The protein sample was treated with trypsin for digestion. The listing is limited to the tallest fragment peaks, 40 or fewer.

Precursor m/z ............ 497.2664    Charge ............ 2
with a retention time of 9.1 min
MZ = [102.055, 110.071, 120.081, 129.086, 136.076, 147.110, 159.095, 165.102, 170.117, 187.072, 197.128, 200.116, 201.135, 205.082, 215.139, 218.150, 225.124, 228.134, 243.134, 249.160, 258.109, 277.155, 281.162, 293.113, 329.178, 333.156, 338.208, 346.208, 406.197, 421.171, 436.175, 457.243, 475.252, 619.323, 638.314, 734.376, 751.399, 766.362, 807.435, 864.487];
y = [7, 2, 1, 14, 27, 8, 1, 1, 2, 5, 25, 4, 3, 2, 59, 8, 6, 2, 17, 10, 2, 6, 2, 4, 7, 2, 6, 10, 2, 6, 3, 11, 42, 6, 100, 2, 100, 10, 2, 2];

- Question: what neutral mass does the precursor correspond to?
  First m/z − 1.00728, then × 2: 992.518 Da.

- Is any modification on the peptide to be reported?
  No, none.

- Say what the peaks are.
  102.055  a1
136.076  immonium Y
215.139  a2
218.150  y2
225.124  b2-H2O
243.134  b2
249.160  internal LY-CO
258.109  internal EQ
277.155  internal LY
293.113  internal YE
329.178  y3-NH3
338.208  b3-H2O
346.208  y3
406.197  internal LYE
421.171  internal YEQ
457.243  y4-H2O
475.252  y4
638.314  y5
734.376  y6-NH3
751.399  y6
864.487  y7

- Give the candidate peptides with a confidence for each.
  EILYEQAK (prob. 99%)

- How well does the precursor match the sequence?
  Expected m/z 497.2662; deviation +0.4 ppm.

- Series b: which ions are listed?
  b2.